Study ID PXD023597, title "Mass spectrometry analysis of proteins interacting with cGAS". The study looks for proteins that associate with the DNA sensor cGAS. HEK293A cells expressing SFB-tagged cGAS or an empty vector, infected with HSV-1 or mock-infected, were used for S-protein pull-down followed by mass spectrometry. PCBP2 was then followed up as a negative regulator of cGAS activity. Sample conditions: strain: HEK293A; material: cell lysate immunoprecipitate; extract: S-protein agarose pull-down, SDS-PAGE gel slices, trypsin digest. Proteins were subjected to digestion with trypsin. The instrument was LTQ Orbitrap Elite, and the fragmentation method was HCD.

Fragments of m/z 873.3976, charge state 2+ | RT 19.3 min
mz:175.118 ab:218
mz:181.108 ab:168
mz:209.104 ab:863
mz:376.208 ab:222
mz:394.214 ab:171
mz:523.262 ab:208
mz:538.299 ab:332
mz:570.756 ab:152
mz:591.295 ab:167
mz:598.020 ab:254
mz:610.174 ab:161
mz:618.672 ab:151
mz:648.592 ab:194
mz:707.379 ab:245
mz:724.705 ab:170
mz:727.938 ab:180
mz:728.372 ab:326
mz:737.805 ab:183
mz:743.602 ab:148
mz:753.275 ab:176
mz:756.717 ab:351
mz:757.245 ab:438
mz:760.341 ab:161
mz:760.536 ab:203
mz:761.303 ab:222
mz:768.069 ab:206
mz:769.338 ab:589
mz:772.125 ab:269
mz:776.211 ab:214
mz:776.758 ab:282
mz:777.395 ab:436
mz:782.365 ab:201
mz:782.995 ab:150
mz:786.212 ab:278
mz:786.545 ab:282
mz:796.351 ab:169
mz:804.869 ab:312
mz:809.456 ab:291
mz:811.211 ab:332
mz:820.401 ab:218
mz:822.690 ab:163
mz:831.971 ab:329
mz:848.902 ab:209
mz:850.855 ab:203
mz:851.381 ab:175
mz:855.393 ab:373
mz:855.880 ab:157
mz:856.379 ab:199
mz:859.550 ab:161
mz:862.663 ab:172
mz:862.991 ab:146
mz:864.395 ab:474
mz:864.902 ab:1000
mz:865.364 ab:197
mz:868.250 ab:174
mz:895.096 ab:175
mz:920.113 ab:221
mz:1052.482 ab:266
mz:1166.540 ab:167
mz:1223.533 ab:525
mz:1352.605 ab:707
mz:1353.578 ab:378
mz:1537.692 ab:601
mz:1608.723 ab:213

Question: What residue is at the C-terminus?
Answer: Arginine, R.

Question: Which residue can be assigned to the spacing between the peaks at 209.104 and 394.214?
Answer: The residue mass of lysine (K) with carbamidomethylation is 185.116, which matches the gap of 185.110.

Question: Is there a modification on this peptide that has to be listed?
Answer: Yes, it bears carbamidomethylation on K3.

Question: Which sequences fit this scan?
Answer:
#1 HAK(+57.02)EGNGFQEETWR [90%]

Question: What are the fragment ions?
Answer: y1 at 175.118 | y4 at 591.295 | y8 at 1052.482 | y9 at 1166.540 | y10 at 1223.533 | y11 at 1352.605 | y12 at 1537.692 | y13 at 1608.723 | y13²⁺ at 804.869 | b2 at 209.104 | b3 at 394.214 | b4 at 523.262 | y12-H2O²⁺ at 760.341 | y13-NH3²⁺ at 796.351 | b3-H2O at 376.208 | a2 at 181.108 | p-H2O²⁺ at 864.395 | p-NH3²⁺ at 864.902

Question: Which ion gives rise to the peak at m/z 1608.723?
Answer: m/z 1608.723 is due to y13, that is, the last 13 residues (AKEGNGFQEETWR), charge 1+.

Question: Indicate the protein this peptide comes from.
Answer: Cyclic GMP-AMP synthase (CGAS, Q8N884), residues 363 to 376.

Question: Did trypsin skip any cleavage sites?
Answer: Missed cleavages: none.

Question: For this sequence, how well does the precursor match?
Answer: theoretical_mz=873.4031; error=-6.4 ppm.